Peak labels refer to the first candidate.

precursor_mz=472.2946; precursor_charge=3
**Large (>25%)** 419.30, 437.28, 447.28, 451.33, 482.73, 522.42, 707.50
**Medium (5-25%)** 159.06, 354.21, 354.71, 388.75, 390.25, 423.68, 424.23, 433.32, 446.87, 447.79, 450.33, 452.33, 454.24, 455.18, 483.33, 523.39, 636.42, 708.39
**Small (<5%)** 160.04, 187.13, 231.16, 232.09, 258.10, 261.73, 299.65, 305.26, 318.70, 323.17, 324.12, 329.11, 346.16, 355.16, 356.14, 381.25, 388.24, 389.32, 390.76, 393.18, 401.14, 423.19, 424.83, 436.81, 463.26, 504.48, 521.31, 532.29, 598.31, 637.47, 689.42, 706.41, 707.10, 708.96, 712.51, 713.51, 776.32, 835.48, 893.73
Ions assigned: 451.33 (y_1); 522.42 (y_2); 261.73 (y_2 2+); 390.25 (y_4 2+); 636.42 (b_3); 707.50 (b_4); 354.21 (b_4 2+); 447.28 (b_5 2+); 433.32 (y_1-H2O); 424.23 (a_1); 482.73 (b_6 2+ or y_6 2+); 159.06 (immonium W); 523.39 (y_2 isotope); 637.47 (b_3 isotope)
Hits:
1) (+304.21)-FLAAWAK(+304.21) 98%
Modifications: a TMTpro tag on the N-terminus and a TMTpro tag on K7; Elemental formula: C57[13C]14H109N11[15N]4O14; Theoretical neutral mass: 1413.8630 Da; Intensity explained: 56%; Backbone bonds with an ion: 4 of 6; Precursor neutral mass: 1413.862 Da; Order taken from the database: F1-A3

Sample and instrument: Species: Streptomyces formicae. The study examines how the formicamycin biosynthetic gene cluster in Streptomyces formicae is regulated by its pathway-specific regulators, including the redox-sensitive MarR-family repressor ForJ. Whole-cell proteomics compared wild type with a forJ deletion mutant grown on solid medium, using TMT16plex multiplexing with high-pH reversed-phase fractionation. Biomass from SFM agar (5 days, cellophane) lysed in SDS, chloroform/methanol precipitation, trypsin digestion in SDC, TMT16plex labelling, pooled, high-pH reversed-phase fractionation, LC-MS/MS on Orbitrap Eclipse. Recorded for this sample: material: whole-cell biomass; medium: SFM agar; time: 5 days growth. The protein sample was treated with trypsin for digestion. Measured on Orbitrap Eclipse (CID). The fragment scans are low resolution (about ±0.5 m/z).